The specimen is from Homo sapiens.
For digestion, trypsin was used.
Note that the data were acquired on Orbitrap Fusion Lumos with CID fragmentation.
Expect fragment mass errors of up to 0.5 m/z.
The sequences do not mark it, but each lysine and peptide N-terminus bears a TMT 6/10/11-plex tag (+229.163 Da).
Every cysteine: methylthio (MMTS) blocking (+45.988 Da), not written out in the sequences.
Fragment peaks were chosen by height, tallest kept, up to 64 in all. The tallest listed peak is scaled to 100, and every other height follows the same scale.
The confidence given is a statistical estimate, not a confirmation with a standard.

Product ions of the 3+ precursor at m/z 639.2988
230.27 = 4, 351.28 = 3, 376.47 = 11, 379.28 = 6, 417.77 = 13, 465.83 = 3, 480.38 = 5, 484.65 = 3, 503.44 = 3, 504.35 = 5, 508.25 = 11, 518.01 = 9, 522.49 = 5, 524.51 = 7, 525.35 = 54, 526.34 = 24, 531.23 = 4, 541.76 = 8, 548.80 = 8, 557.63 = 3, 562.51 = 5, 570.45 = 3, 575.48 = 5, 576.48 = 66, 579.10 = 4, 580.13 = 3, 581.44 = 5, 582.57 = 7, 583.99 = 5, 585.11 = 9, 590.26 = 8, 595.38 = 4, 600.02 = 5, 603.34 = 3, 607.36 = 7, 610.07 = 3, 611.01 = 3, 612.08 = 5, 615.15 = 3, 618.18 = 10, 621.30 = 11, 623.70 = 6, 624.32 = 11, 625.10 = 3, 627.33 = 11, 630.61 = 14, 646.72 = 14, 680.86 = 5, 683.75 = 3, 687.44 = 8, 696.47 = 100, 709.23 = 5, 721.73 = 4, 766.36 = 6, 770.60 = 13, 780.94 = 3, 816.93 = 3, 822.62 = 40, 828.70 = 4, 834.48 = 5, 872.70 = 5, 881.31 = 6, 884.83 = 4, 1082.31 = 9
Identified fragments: 376.47 y1; 525.35 y2; 624.32 y3; 834.48 y5; 417.77 y5++; 709.23 b4; 766.36 b5; 881.31 b6; 1082.31 b9; 541.76 b9++; 590.26 b10++; 646.72 b11++; 696.47 b12++; 770.60 b13++; 508.25 y2-NH3; 607.36 y3-NH3; 687.44 b12-H2O++; 526.34 y2 iso1
Peptide call: DSCQGDSGGPLVCK
Confidence: almost certain, 99%
Also possible: none found
Calculated monoisotopic mass: 1914.8714 Da | Error: +1.7 ppm | Matched intensity: 49% | Backbone bonds with an ion: 8 of 13